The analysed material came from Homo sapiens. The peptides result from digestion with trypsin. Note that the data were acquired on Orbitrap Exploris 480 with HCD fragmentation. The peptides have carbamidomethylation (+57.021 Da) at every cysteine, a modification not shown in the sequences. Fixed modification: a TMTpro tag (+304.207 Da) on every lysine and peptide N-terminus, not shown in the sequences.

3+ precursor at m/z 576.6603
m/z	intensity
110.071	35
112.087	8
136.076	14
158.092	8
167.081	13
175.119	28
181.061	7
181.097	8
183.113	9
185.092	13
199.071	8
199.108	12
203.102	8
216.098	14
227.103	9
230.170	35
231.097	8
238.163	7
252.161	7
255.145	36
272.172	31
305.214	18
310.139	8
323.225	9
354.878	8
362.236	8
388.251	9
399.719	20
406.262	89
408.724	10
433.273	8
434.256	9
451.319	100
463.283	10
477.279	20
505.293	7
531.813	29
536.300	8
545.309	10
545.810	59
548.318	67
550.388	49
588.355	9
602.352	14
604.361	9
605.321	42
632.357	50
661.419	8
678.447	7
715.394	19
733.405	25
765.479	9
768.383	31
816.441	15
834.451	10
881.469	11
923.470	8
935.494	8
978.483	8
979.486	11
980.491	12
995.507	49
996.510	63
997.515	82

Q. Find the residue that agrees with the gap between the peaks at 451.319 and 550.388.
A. The separation is 99.069, consistent with valine (V) at residue mass 99.068.

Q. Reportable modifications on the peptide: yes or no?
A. No modification to report.

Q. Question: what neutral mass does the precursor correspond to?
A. Multiplying (m/z − 1.00728) by 3 gives a neutral mass of 1726.959 Da.

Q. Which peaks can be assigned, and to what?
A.
- 451.319: y1 +K
- 550.388: y2 +V
- 678.447: y3 +Q
- 765.479: y4 +S
- 406.262: b1 +T
- 632.357: b3 +PE
- 733.405: b4 +T
- 834.451: b5 +T
- 661.419: y3-NH3
- 715.394: b4-H2O
- 816.441: b5-H2O
- 604.361: a3
- 305.214: whole tag

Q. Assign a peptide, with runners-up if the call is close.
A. TPETTESQVK 0.99

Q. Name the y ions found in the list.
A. y1, y2, y3 and y4.